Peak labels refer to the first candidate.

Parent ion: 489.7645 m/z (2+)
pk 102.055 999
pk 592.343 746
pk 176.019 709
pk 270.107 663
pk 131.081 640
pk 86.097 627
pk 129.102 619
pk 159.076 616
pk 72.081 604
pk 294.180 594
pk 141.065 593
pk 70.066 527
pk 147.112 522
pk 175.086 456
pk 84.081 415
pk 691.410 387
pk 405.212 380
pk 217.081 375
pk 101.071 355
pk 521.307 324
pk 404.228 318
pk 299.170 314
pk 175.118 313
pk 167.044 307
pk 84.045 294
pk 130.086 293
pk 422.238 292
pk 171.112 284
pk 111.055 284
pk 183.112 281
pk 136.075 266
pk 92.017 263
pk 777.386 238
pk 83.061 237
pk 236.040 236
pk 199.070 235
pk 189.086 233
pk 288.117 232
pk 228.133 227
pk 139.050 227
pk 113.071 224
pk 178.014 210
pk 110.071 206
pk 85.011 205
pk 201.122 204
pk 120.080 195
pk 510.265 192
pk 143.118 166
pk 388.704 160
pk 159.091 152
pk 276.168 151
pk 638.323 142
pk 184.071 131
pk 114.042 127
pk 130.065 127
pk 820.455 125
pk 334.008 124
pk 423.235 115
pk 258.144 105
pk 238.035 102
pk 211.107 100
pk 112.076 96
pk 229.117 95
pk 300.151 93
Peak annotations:
72.081	imm. V
84.045	imm. E-18
84.081	imm. K-17
101.071	imm. Q
102.055	imm. E
120.080	imm. F
129.102	y1-18
130.086	y1-17
131.081	a2
141.065	b2-18
147.112	y1
159.076	b2
270.107	b3-18
276.168	y2-18
288.117	b3
294.180	y2
299.170	AVQ internal
404.228	y3-18
405.212	y3-17
422.238	y3
521.307	y4
592.343	y5
691.410	y6
820.455	y7
Candidate: ASEVAVQFK
Estimated confidence: confident, 99%
Molecular formula: C44H71N11O14; Calculated monoisotopic mass: 977.5182 Da; Matched intensity: 53%; Protein: Glucose-6-phosphate 1-dehydrogenase (zwf1, A0A0K2GB65); Organism: Nitrospira moscoviensis; Residues the ladder does not order: A1-S2

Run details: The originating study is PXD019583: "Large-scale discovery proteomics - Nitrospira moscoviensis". The sample originates from Nitrospira moscoviensis. Sample details: run type: fraction series; strain: M-1; genome: NZ_CP011801.1; material: cells; medium: NOB mineral salts medium with nitrite; setting: membrane bioreactor, steady state; extract: soluble protein fraction, high pH reversed-phase fractionated; fraction: high pH fraction 3. The peptides come from proteins digested with trypsin. MS used: Q Exactive.